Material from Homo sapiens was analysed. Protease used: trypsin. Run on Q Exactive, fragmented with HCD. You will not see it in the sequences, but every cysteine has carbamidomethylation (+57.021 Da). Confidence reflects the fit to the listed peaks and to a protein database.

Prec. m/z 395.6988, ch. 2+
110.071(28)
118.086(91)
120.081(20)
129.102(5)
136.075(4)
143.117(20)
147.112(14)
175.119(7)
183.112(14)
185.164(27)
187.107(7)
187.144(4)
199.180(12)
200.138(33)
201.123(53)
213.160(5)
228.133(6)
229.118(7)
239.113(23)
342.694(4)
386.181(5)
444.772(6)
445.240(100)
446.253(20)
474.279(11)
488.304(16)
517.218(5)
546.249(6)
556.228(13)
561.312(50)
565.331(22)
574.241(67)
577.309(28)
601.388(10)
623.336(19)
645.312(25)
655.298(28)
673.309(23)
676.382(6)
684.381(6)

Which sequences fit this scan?
HTFMGVV
Probability correct: 0.95

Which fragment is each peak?
110.071 (imm(H)), 118.086 (y1), 120.081 (imm(F)), 239.113 (b2), 386.181 (b3), 517.218 (b4), 546.249 (a5), 556.228 (b5-H2O), 574.241 (b5), 645.312 (a6), 655.298 (b6-H2O), 673.309 (b6)

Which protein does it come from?
Alpha-2-HS-glycoprotein (AHSG, P02765), residues 318 to 324.

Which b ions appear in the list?
b2, b3, b4, b5 and b6.

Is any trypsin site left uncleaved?
No, none.

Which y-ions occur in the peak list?
y1.